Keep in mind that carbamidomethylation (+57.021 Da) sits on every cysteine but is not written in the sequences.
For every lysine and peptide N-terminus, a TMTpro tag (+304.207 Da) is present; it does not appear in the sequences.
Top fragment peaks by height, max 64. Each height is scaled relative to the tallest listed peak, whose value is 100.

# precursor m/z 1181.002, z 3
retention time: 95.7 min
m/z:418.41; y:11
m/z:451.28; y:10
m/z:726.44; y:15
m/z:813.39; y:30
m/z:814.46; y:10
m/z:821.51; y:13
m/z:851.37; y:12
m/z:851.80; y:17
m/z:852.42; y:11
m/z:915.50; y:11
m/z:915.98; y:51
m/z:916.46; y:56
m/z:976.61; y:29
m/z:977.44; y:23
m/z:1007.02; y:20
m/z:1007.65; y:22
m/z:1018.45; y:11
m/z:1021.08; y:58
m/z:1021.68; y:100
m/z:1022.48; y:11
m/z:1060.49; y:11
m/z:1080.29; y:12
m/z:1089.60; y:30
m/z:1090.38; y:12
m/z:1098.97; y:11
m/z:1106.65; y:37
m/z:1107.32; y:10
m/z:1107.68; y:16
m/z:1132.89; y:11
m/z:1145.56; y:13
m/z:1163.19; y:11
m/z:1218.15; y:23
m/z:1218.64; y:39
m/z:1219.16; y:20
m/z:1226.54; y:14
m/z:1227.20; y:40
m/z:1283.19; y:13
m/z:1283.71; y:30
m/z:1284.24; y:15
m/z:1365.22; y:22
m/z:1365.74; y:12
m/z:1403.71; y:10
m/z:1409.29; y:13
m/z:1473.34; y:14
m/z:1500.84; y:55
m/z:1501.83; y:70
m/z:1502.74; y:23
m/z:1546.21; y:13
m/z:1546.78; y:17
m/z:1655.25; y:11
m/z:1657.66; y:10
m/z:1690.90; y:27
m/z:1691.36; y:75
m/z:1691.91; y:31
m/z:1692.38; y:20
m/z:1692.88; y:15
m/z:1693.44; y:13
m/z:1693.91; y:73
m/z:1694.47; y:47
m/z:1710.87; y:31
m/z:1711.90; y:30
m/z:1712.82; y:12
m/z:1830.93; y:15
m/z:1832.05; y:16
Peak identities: 451.28 (y1 +K) | 726.44 (y3 +FQ) | 813.39 (y4 +S) | 976.61 (y5 +Y) | 1089.60 (y6 +L) | 1403.71 (y10) | 1500.84 (y11 +P) | 1710.87 (y13 +PL) | 1218.64 (y16++ +YKE) | 418.41 (b1 +I) | 821.51 (b4 +QFQ) | 1106.65 (b7 +GLD) | 851.80 (b9++ +YK) | 1830.93 (b10 +E) | 916.46 (b10++) | 1021.08 (b12++ +PL) | 1226.54 (b17++) | 1283.71 (b18++ +L) | 1365.22 (b19++ +Y) | 1546.21 (b22++ +SFQ) | 1132.89 (b15-H2O++) | 814.46 (y4 M+1) | 977.44 (y5 M+1) | 1711.90 (y13 M+1) | 1832.05 (b10 M+1)
Top candidate: IQFQGLDYKEPLPGSAVLYSFQK
Certainty: 99%
Competing matches: none found
PTMs: only the fixed ones
Intensity explained: 40%
Bond coverage: 12 of 22
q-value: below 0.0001
From protein: Oligopeptide ABC transporter, periplasmic oligopeptide-binding protein OppA (KY5_0067, A0A291Q0Q4)
Location: 340-362
Protein's organism: Streptomyces formicae
Precursor neutral mass: 3539.984 Da

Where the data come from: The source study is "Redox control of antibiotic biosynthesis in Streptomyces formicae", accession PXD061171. Source species: Streptomyces formicae. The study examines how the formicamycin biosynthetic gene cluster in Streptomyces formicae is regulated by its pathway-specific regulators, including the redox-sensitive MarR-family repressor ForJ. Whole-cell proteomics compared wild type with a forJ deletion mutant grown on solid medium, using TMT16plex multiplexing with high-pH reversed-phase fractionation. Protease used: trypsin. The measurements used Orbitrap Eclipse as the mass spectrometer and CID for fragmentation. Low-resolution MS/MS; allow 0.5 m/z on fragment masses.